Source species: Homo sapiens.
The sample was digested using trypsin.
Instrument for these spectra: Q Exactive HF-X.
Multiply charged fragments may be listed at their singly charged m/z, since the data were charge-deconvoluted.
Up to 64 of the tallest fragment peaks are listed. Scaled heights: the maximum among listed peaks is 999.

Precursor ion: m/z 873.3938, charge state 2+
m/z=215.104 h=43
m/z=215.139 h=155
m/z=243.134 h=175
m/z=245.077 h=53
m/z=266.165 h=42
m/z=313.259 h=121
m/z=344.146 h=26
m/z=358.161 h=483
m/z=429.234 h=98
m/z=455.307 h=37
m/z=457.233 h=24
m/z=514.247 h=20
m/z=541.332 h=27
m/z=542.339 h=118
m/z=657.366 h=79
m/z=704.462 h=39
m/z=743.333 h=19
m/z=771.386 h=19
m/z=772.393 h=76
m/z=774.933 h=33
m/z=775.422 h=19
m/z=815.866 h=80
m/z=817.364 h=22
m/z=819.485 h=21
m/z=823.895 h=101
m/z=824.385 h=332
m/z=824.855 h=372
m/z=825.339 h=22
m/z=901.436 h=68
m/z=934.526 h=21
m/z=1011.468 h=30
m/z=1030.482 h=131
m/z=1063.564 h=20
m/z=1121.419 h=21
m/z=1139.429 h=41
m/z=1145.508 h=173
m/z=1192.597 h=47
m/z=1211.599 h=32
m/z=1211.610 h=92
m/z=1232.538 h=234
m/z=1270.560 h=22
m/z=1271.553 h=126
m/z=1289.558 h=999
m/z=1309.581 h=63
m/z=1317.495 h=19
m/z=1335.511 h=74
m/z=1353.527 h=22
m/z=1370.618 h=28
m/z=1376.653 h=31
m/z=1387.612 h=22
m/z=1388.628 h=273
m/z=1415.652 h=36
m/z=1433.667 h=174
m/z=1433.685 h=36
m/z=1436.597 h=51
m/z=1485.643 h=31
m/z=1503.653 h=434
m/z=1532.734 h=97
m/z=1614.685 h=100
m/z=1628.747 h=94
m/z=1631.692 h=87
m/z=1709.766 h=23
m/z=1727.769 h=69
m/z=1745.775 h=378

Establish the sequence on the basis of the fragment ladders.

With a charge of 2+, the precursor at m/z 873.3938 amounts to 1744.773 Da as a neutral molecule.

In the y series, reading runs from the C-terminus and begins at water plus a proton (19.018):
y? 266.165: +247.147 = a gap (residues unknown)
y? 455.307: +189.142 = a gap (residues unknown)
y? 542.339: +87.032 = S
y? 657.366: +115.027 = D
y? 772.393: +115.027 = D
y? 901.436: +129.043 = E
y? 1030.482: +129.046 = E
y? 1145.508: +115.026 = D
y? 1232.538: +87.030 = S
y? 1289.558: +57.020 = G
y? 1388.628: +99.070 = V
y? 1503.653: +115.025 = D
Gap from the last y ion to MH+: 242.13 = perhaps E + L/I, or K + N (order unknown)

Stepping through the b ions from the N-terminus, beginning from a proton (1.007):
b2 243.134: +242.127 = perhaps E + L/I, or K + N (order unknown)
b3 358.161: +115.027 = D
b4 457.233: +99.072 = V
b5 514.247: +57.014 = G

These steps get as far as [gap 242.127]DVGSDEEDDS[gap 189.142][gap 247.147], leaving the gaps open.

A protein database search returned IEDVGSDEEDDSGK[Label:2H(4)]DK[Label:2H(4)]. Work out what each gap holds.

IE weighs 242.127, for the gap of 242.127.
GK[Label:2H(4)] weighs 189.142, for the gap of 189.142.
DK[Label:2H(4)] weighs 247.147, for the gap of 247.147.
Total: 1744.773 Da calculated, 1744.773 Da from the precursor.

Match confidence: 99%
Peak labels: y2 +DK[Label:2H(4)] at 266.165; y4 +GK[Label:2H(4)] at 455.307; y5 +S at 542.339; y6 +D at 657.366; y7 +D at 772.393; y8 +E at 901.436; y9 +E at 1030.482; y10 +D at 1145.508; y11 +S at 1232.538; y12 +G at 1289.558; y13 +V at 1388.628; y14 +D at 1503.653; b2 +IE at 243.134; b3 +D at 358.161; b4 +V at 457.233; b5 +G at 514.247; y12-H2O at 1271.553; y13-H2O at 1370.618; y14-H2O at 1485.643; y14-H2O^2 at 743.333; y15-H2O at 1614.685; a2 at 215.139; a4 at 429.234; prec at 1745.775; int. DV at 215.104; int. ED at 245.077; int. EDV at 344.146